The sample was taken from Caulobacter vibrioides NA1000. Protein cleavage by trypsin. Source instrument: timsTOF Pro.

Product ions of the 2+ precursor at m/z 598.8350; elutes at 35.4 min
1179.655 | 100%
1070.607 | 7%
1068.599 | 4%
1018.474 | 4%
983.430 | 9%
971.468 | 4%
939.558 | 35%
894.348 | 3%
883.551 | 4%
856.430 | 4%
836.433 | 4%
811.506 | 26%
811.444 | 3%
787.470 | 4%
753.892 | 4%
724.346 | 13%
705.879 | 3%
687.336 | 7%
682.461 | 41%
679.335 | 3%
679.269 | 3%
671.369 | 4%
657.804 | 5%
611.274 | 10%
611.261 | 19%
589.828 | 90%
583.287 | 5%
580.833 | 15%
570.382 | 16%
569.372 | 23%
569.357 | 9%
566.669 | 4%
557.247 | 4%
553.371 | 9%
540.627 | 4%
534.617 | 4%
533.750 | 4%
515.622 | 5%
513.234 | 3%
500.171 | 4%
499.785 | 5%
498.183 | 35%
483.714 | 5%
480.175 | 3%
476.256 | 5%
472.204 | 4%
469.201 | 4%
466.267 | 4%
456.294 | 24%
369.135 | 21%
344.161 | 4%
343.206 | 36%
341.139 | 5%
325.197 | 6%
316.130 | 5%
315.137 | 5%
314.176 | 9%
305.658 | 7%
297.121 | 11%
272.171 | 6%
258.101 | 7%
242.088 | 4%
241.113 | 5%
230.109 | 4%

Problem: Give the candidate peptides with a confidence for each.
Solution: QEGAELLLAPR (prob. 0.99)

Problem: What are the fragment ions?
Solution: {"272.171": "y2", "343.206": "y3", "456.294": "y4", "569.372": "y5", "682.461": "y6", "811.506": "y7", "939.558": "y9", "1068.599": "y10", "325.197": "y3-H2O", "297.121": "b3-H2O", "369.135": "b4-NH3", "498.183": "b5-NH3", "611.261": "b6-NH3", "724.346": "b7-NH3", "589.828": "parent-H2O^2+"}